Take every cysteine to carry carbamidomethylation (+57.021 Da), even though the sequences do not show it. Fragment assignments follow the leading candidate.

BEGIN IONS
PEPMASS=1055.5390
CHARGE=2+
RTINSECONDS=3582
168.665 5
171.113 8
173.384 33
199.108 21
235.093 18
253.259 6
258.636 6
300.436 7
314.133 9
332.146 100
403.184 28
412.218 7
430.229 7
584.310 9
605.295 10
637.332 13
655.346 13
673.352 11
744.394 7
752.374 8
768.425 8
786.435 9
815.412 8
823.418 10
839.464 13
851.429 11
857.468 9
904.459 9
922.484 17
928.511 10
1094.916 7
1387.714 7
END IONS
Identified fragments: 235.093 = y2 +TD, 332.146 = y3 +P, 403.184 = y4 +A, 430.229 = b5, 673.352 = b8 +ATA, 786.435 = b9 +I, 857.468 = b10 +A, 928.511 = b11 +A, 314.133 = y3-18, 412.218 = b5-18, 584.310 = b7-18, 655.346 = b8-18, 768.425 = b9-18, 839.464 = b10-18, 171.113 = internal VA, 199.108 = internal PT
Peptide candidates:
#1 SLSAAATAIAAFVGFTEVAPTD (90%)
Mods: none | Monoisotopic mass: 2109.0630 Da | Matched intensity: 63% | Cleavages seen: 8 of 21 | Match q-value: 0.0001 | Protein match: Phage tail sheath protein (FEAC_28460, A0A0D8FR14) | Residues: 20-41 | Measured neutral mass: 2109.063 Da | Peptide ends: one end was not made by the enzyme

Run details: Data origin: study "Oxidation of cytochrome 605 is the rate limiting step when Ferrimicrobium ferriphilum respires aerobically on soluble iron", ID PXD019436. Organism: Ferrimicrobium acidiphilum DSM 19497. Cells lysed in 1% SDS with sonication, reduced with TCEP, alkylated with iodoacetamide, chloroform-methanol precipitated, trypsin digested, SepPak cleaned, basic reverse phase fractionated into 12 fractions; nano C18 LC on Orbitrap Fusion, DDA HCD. Conditions of this sample: strain: DSM 19497; material: cells. enzyme=trypsin. These are HCD spectra acquired on Orbitrap Fusion.